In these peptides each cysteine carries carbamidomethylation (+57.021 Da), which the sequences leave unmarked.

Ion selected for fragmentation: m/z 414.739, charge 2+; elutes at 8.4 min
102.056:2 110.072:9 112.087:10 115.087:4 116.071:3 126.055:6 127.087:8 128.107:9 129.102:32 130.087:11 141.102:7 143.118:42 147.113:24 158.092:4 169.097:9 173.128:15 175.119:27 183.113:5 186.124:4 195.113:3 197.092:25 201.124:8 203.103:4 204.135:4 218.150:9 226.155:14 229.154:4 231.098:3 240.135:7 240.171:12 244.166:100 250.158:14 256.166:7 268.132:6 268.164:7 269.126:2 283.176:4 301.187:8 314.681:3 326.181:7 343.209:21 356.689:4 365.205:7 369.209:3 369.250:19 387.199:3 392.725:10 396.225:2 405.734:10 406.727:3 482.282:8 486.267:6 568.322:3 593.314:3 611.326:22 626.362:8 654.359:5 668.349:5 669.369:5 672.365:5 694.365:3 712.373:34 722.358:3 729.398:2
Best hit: VTERPAR
P(correct): 0.99
Modified residues: none | Formula: C34H61N13O11 | Calculated mass: 827.4613 Da | Intensity explained: 33% | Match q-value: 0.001 | Organism: Homo sapiens | Precursor neutral mass: 827.463 Da | Residues whose order the peaks leave open: P5-A6
Peak assignments: 102.06 -> E immonium, 112.09 -> R-NH3 immonium, 158.09 -> y1-NH3, 173.13 -> a2, 175.12 -> y1, 183.11 -> b2-H2O, 201.12 -> b2, 250.16 -> y4++, 314.68 -> y5++, 326.18 -> y3-NH3, 343.21 -> y3, 356.69 -> y6-NH3++, 365.21 -> y6++, 387.20 -> internal TER, 405.73 -> parent-H2O++, 482.28 -> y4-NH3, 486.27 -> b4, 611.33 -> y5-NH3, 626.36 -> a6, 654.36 -> b6, 712.37 -> y6-NH3, 729.40 -> y6

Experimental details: Enzyme: trypsin. Acquisition: HCD on Q Exactive HF.